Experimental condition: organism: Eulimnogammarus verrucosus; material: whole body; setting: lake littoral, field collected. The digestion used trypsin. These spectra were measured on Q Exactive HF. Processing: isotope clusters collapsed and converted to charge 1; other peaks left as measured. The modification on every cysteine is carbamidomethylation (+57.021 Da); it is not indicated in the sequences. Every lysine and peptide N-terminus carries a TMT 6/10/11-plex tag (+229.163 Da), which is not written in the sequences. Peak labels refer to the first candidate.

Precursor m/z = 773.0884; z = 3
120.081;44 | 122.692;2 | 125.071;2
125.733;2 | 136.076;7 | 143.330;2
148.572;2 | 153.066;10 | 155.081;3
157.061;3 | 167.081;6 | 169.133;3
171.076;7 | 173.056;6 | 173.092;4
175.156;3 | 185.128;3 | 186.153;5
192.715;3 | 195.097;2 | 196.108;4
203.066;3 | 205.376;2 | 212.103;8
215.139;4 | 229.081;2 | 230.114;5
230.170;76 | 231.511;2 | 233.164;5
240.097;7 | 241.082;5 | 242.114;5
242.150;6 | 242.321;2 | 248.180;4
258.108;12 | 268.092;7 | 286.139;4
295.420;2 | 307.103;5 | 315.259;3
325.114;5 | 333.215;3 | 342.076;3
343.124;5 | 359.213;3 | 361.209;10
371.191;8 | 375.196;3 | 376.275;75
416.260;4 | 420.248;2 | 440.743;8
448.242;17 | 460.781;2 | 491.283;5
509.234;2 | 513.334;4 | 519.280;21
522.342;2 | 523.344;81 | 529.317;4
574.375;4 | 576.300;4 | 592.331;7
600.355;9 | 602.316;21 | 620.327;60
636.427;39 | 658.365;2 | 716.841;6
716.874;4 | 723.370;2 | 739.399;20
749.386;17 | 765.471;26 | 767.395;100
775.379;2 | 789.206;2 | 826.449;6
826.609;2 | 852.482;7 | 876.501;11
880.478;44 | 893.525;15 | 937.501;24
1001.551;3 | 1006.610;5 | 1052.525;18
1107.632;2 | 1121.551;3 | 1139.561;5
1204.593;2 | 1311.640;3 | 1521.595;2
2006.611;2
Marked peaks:
* 376.275 = y1 +K
* 523.344 = y2 +F
* 636.427 = y3 +L
* 765.471 = y4 +E
* 893.525 = y5 +Q
* 1006.610 = y6 +I
* 448.242 = b2 +M[Oxidation]A
* 519.280 = b3 +A
* 620.327 = b4 +T
* 767.395 = b5 +F
* 880.478 = b6 +I
* 937.501 = b7 +G
* 1052.525 = b8 +N[Deamidated]
* 1139.561 = b9 +S
* 1311.640 = b11 +TA
* 876.501 = y5-NH3
* 602.316 = b4-H2O
* 749.386 = b5-H2O
* 1121.551 = b9-H2O
* 420.248 = a2
* 491.283 = a3
* 592.331 = a4
* 739.399 = a5
* 852.482 = a6
* 155.081 = int. AT-H2O
* 173.056 = int. GN[Deamidated]
* 173.092 = int. AT
* 185.128 = int. AI
* 203.066 = int. N[Deamidated]S
* 230.114 = int. QE-CO
* 240.097 = int. QE-H2O
* 242.150 = int. IQ
* 258.108 = int. QE
* 286.139 = int. IGN[Deamidated]
* 371.191 = int. IQE
* 120.081 = Imm-F
* 230.170 = intact tag
Top candidate: M[Oxidation]AATFIGN[Deamidated]STAIQELFK (prob. 99%)
Theoretical neutral mass: 2316.2441 Da
Precursor error: -0.3 ppm
Bond coverage: 14 of 16
Precursor neutral mass: 2316.243 Da
Stretches of unproven order: M1-A2, T10-A11